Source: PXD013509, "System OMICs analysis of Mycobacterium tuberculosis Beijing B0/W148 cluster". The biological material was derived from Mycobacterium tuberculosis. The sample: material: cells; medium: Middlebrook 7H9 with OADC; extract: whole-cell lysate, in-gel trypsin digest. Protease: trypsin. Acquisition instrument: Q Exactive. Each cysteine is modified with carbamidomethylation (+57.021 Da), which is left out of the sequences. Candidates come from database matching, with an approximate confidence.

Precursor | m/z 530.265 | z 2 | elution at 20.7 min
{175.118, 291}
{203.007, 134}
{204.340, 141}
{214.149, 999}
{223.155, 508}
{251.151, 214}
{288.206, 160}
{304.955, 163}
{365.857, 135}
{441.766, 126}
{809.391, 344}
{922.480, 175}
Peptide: HLGYDVAER, 90%
Modifications: none; Formula: C46H70N14O15; Calculated mass: 1058.5145 Da; Neutral mass: 1058.515 Da
Peak annotations: {"223.16": "a2", "809.39": "y7", "175.12": "y1", "251.15": "b2", "922.48": "y8"}